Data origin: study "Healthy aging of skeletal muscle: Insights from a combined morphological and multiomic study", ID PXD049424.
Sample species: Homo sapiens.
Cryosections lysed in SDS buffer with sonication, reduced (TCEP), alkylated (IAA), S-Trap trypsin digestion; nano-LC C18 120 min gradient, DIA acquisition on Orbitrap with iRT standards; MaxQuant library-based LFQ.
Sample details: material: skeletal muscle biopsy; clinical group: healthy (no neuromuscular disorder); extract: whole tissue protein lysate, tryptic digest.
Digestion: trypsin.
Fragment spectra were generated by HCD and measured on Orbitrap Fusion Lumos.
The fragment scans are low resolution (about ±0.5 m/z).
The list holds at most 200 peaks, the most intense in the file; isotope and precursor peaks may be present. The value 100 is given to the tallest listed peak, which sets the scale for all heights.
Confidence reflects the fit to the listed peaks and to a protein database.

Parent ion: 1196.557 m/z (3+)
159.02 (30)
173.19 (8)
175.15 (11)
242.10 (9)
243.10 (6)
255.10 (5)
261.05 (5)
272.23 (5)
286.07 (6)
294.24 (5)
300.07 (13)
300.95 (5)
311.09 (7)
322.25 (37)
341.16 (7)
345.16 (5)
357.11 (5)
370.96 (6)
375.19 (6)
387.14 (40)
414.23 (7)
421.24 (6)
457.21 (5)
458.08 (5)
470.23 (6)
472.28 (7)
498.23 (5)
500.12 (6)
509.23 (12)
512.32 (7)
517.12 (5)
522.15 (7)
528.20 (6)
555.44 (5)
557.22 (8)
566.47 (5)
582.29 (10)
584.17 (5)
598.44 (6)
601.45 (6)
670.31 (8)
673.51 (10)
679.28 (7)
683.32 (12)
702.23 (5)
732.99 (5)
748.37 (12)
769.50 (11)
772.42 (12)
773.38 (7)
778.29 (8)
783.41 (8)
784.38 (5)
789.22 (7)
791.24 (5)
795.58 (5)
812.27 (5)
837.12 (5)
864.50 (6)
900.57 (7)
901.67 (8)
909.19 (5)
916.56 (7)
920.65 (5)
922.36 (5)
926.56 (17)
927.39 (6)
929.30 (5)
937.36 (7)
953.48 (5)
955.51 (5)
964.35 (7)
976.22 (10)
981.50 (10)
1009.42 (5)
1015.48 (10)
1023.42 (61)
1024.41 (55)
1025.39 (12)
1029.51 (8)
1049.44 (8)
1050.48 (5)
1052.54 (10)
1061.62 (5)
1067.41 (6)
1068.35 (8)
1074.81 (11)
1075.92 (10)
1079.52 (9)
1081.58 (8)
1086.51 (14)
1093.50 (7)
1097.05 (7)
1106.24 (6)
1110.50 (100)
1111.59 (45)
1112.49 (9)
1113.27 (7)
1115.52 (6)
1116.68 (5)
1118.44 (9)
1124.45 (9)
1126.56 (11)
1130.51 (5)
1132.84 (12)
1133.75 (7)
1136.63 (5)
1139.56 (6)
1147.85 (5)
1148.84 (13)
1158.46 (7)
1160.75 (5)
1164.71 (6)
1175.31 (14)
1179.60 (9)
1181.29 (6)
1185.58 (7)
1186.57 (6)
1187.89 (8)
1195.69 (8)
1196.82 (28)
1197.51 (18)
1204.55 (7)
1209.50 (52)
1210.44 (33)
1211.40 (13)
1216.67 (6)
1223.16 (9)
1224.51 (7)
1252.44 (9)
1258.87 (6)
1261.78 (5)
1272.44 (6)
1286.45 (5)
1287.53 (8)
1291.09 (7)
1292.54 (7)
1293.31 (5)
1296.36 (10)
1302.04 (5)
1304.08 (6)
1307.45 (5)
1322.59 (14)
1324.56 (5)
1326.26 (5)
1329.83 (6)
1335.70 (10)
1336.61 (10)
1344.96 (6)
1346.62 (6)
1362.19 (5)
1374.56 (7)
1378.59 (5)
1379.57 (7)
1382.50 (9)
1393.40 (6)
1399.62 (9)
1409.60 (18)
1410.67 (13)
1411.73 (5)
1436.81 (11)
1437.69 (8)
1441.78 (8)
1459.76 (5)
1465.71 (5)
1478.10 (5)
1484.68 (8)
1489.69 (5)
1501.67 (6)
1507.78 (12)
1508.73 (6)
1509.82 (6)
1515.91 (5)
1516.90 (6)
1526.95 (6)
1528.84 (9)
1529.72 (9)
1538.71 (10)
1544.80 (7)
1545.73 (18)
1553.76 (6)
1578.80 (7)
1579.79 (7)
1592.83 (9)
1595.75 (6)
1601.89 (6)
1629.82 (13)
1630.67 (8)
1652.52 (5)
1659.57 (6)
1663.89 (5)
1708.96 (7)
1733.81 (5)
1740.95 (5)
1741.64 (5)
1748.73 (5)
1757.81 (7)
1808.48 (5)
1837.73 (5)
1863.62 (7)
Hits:
  SLWIGYSFLMHTAAGDEGGGQSLVSPGSCLEDFR	99%
Modified residues: none; Backbone bonds with an ion: 15 of 33; Source protein: Collagen alpha-2(IV) chain (COL4A2, P08572); Species: Homo sapiens; Observed mass: 3586.649 Da; Stretches of unproven order: S1-W3, I4-G5, Y6-H11, T12-A13, G15-D16, E17-G20, P26-C29, L30-D32
Peak identities: y1 at 175.15, y2 at 322.25, y5 at 679.28, y9 at 1023.42, y10 at 1110.50, y11 at 1209.50, y12 at 1322.59, y13 at 1409.60, y14(2+) at 769.50, y18 at 1837.73, b3 at 387.14, b5 at 557.22, b11 at 1335.70, b13 at 1507.78, b14 at 1578.80, b9-H2O at 1049.44, b13-H2O at 1489.69, y23-NH3(2+) or y23-H2O(2+) at 1118.44, imm. W at 159.02, b9-H2O iso1 at 1050.48, y10 iso1 at 1111.59, y11 iso1 at 1210.44, b11 iso1 at 1336.61, y13 iso1 at 1410.67, b13 iso1 at 1508.73, b14 iso1 at 1579.79